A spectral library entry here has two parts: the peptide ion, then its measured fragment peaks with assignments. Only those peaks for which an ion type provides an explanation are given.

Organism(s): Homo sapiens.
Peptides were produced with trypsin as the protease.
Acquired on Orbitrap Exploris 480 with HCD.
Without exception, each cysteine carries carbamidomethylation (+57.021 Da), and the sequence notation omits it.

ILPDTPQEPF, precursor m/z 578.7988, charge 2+
120.0808 7 F immonium
166.0865 10 y1
199.1803 24 a2
227.1750 11 b2
263.1388 100 y2
314.1349 17 internal PDT
326.1691 4 internal LPD
355.1611 27 internal PQE
392.1795 4 y3
427.2172 4 internal LPDT
456.2073 3 internal TPQE
539.2450 10 internal PDTPQ
617.2938 12 y5
668.2841 32 internal PDTPQE
894.4523 9 b8
930.4175 7 y8
Certainty: high

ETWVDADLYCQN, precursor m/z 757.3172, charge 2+
133.0426 38 C(cam) immonium
133.0603 42 y1
136.0754 76 Y immonium
159.0914 100 W immonium
213.0876 13 b2-H2O
243.1084 49 y2-H2O
244.0913 46 y2-NH3
261.1200 53 y2
399.1628 67 b3-H2O
403.1367 17 y3-H2O
404.1224 62 y3-NH3
415.1793 23 internal DADL
417.1778 36 b3
421.1486 77 y3
452.1579 20 internal YCQ
498.2307 31 b4-H2O
516.2382 14 b4
584.2094 21 y4
613.2569 23 b5-H2O
799.3125 15 b7-H2O
817.3358 30 b7
912.4102 18 b8-H2O
930.4138 34 b8
Certainty: high

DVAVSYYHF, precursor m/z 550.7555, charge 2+
110.0708 14 H immonium
120.0803 15 F immonium
136.0747 7 Y immonium
143.1173 14 internal VA-CO
171.1124 5 internal VA
187.1070 100 a2
215.1017 53 b2
286.1401 29 b3
301.1279 5 internal YH
303.1439 42 y2
464.1911 5 internal YYH
466.2070 12 y3
629.2720 6 y4
716.3008 39 y5
815.3663 18 y6
868.3926 3 y7-H2O
886.4155 54 y7
Certainty: high

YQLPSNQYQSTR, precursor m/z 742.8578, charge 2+
136.0754 22 Y immonium
175.1183 1 y1
185.0912 1 internal PS
242.1487 3 internal QL
264.1346 3 a2
275.1020 9 b2-NH3
292.1286 64 b2
363.1979 2 y3
405.2123 9 b3
427.1938 2 internal PSNQ
491.2543 3 y4
532.2474 2 y9-NH3++
540.7559 24 y9++
597.2975 13 y10++
652.3203 1 y11-H2O++
654.3190 5 y5
782.3796 4 y6
896.4204 4 y7
983.4564 8 y8
1062.4899 2 y9-H2O
1063.4862 3 y9-NH3
1080.5052 100 y9
1193.5884 25 y10
Certainty: high

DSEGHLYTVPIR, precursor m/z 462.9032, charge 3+
110.0713 10 H immonium
136.0755 17 Y immonium
175.0707 26 a2
175.1183 30 y1
193.1314 29 y3++
203.0661 10 b2
288.2011 8 y2
324.1306 13 internal EGH
368.2293 5 y3-NH3
385.2548 100 y3
484.3257 11 y4
526.1867 9 b5
528.2997 8 y9++
583.8171 10 y10-H2O++
585.3663 21 y5
592.8254 15 y10++
636.3329 6 y11++
639.2721 11 b6
748.4366 29 y6
861.5141 14 y7
885.3785 21 b8-H2O
903.3871 14 b8
Certainty: high